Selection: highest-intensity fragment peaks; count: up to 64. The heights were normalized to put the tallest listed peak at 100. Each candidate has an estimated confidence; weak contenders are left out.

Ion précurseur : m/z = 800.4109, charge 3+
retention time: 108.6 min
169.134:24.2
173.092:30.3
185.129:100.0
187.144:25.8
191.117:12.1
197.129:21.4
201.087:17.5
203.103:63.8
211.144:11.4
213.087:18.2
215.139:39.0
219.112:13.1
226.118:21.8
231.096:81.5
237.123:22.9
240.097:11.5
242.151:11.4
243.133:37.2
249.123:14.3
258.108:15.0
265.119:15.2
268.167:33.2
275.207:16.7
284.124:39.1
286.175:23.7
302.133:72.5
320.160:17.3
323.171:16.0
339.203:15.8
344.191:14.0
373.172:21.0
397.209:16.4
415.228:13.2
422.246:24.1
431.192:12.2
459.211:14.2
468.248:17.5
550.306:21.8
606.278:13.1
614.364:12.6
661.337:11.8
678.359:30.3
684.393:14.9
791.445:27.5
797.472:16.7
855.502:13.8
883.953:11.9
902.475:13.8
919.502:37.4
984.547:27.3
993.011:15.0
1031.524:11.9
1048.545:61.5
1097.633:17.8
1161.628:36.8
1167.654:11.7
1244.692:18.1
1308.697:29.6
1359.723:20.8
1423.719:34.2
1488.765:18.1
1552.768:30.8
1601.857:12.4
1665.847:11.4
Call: LATEAFTLEDFLEQLQQM[Oxidation]KK
Certainty: almost certain, 99%
Modifications: oxidation on M18; Elemental formula: C107H171N25O35S; Share of listed intensity explained: 59%; Cleavages seen: 16 of 19; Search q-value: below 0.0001; Precursor neutral mass: 2398.211 Da; Order taken from the database: L1-A2, A5-F6
Explained peaks:
y2 275.207
y3 422.246
y4 550.306
y5 678.359
y6 791.445
y7 919.502
y8 1048.545
y9 1161.628
y10 1308.697
y11 1423.719
y12 1552.768
y13 1665.847
y14 2+ 883.953
y16 2+ 993.011
b2 185.129
b3 286.175
y5-CH4SO 614.364
y5-NH3 661.337
y7-CH4SO 855.502
y7-NH3 902.475
y8-CH4SO 984.547
y8-NH3 1031.524
y9-CH4SO 1097.633
y10-CH4SO 1244.692
y11-CH4SO 1359.723
y12-CH4SO 1488.765
y13-CH4SO 1601.857
b3-H2O 268.167
b4-H2O 397.209
b5-H2O 468.248
ATE-H2O internal 284.124
ATE internal 302.133
AFT internal 320.160
ATEA internal 373.172
TLED internal 459.211

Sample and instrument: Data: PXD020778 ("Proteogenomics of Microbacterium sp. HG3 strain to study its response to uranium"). The sample was obtained from Microbacterium sp. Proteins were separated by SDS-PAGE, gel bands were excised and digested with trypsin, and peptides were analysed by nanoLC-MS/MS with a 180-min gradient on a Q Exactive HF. Conditions of this sample: strain: HG3. Enzyme used for proteolysis: trypsin. Spectra were acquired on Q Exactive HF.